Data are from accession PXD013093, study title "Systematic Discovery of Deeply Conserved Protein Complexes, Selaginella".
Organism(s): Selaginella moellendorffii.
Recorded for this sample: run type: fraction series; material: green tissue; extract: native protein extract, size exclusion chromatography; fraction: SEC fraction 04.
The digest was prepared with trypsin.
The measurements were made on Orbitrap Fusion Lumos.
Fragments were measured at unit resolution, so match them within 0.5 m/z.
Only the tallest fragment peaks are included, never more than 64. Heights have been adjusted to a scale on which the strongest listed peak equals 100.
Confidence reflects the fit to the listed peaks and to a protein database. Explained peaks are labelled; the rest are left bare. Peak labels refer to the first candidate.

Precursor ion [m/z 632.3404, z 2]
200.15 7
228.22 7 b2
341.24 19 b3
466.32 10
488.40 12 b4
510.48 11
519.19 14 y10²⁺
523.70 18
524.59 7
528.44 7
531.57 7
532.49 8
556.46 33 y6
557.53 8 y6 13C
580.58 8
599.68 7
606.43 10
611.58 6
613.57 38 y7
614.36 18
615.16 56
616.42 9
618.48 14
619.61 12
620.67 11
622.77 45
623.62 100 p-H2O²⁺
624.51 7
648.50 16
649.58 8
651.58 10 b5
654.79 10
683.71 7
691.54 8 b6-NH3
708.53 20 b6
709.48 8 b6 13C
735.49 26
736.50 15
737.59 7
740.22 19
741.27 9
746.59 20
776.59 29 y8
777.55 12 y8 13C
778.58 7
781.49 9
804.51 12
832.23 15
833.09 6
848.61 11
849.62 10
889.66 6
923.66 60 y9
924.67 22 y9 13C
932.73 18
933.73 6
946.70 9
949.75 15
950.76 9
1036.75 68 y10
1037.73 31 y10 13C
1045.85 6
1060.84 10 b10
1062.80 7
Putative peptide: NIIFYGPPGTGK
Conf.: 0.99
Other candidates: none
Mods: none; Chemical formula: C60H90N14O16; Mass error: +0.3 ppm; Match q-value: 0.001; Neutral mass: 1262.666 Da; Stretches of unproven order: N1-I2, P7-T10, G11-K12